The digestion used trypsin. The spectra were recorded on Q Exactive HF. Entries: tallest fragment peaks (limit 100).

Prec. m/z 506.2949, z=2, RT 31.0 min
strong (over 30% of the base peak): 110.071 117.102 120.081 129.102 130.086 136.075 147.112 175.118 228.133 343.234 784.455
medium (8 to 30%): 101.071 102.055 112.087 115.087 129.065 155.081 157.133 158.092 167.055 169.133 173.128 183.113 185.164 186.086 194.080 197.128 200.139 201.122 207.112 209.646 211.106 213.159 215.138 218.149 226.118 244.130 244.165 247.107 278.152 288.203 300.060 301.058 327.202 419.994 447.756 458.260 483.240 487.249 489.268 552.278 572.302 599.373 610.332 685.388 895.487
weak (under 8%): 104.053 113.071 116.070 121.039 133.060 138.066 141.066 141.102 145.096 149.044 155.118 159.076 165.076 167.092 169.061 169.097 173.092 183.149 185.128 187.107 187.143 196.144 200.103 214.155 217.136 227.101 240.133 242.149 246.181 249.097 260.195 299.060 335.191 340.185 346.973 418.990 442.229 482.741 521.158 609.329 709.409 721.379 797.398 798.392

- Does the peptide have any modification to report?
  None to report.

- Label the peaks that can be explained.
  147.112 -> y1, 246.181 -> y2, 343.234 -> y3, 458.260 -> y4, 572.302 -> y5, 685.388 -> y6, 784.455 -> y7, 228.133 -> b2, 327.202 -> b3, 129.102 -> y1-H2O, 130.086 -> y1-NH3, 895.487 -> y8-NH3, 447.756 -> y8-H2O(2+), 211.106 -> b2-NH3, 200.139 -> a2, 442.229 -> VIND internal, 101.071 -> imm. Q

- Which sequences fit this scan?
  {"VQVINDPVK": "confident"}